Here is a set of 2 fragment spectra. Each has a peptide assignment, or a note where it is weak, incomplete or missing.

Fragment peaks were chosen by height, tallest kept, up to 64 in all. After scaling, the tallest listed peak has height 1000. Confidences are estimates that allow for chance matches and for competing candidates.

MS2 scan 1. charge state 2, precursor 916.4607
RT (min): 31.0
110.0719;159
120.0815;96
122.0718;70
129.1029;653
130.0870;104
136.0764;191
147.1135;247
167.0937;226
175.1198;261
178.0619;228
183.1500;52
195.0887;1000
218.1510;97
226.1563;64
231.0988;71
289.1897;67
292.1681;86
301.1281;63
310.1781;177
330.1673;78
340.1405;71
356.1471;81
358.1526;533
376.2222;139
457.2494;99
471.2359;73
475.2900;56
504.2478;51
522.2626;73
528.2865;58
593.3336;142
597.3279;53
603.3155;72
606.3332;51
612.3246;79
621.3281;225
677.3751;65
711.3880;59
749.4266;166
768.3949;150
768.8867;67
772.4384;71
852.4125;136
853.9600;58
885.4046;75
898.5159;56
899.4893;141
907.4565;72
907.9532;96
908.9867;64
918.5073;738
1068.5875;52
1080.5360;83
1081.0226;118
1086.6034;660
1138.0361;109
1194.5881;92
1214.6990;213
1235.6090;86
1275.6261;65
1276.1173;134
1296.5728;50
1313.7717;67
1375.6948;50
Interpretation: KPEEITKDEYAAFYK (tentative); KPEEISKEEYAAFYK (tentative)
More than one peptide fits the precursor and some of the fragments.
Identified fragments (top candidate): 147.11 -> y1 | 310.18 -> y2 | 457.25 -> y3 | 528.29 -> y4 | 1235.61 -> y10 | 852.41 -> y14 2+ | 226.16 -> b2 | 597.33 -> b5 | 1375.69 -> b12 | 129.10 -> y1-H2O | 130.09 -> y1-NH3 | 292.17 -> y2-H2O | 907.46 -> precursor-H2O 2+ | 907.95 -> precursor-NH3 2+ | 120.08 -> immonium F | 136.08 -> immonium Y

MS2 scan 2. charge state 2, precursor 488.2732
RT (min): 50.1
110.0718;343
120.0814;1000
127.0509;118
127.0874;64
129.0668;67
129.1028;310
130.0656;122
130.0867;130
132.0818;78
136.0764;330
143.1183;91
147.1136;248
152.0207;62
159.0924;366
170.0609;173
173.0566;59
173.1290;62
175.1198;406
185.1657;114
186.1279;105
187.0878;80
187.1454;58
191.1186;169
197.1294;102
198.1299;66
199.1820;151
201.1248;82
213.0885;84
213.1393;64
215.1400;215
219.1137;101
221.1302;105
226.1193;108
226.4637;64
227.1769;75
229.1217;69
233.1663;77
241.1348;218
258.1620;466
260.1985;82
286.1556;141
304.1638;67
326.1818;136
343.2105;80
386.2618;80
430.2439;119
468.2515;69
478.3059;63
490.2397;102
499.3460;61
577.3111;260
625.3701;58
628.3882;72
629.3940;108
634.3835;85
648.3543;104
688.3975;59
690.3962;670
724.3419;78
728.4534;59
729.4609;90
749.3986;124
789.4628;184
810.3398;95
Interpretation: WVIFSPAR (tentative); WVLFSPAR (tentative)
I/L variants: identical fragment masses.
Identified fragments (top candidate): 175.12 -> y1 | 343.21 -> y3 | 430.24 -> y4 | 577.31 -> y5 | 690.40 -> y6 | 789.46 -> y7 | 286.16 -> b2 | 326.18 -> y3-NH3 | 258.16 -> a2 | 120.08 -> immonium F | 159.09 -> immonium W

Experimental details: Proteins were digested with trypsin. Note that fragmentation was by HCD.